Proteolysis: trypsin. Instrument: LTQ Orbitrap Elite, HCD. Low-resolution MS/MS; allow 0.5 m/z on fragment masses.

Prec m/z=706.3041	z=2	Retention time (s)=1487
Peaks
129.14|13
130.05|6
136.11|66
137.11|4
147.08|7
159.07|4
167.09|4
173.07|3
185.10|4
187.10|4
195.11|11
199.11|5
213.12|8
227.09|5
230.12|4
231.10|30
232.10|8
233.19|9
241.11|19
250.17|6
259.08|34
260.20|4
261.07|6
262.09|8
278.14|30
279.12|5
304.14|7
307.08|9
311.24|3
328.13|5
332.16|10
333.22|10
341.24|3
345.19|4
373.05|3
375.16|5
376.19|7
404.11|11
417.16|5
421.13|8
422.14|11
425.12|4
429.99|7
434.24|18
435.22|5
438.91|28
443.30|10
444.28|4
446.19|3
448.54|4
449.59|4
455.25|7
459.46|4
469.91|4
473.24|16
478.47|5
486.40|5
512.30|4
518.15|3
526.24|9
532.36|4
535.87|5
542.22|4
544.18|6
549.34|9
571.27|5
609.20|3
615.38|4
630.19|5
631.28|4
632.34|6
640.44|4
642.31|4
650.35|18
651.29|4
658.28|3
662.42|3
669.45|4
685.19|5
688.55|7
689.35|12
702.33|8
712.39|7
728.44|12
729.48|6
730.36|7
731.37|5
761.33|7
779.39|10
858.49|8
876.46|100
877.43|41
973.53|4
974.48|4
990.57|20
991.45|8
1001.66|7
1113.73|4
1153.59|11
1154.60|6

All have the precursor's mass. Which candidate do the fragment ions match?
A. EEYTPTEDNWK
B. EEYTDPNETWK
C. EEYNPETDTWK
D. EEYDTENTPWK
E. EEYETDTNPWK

Option C. Match counts for b and y ions: 6 for A, 7 for B, 13 for C, 7 for D and 8 for E.

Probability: 99%
What each peak is: 129.14 (y1-18), 136.11 (imm Y), 147.08 (y1), 159.07 (imm W), 231.10 (a2), 241.11 (b2-18), 259.08 (b2), 333.22 (y2), 404.11 (b3-18), 422.14 (b3), 434.24 (y3), 435.22 (y3 iso1), 438.91 (y7^2), 518.15 (b4-18), 532.36 (y4-17), 549.34 (y4), 632.34 (y5-18), 650.35 (y5), 651.29 (y5 iso1), 761.33 (y6-18), 779.39 (y6), 858.49 (y7-18), 876.46 (y7), 877.43 (y7 iso1), 973.53 (y8-17), 990.57 (y8), 991.45 (y8 iso1), 1153.59 (y9), 1154.60 (y9 iso1)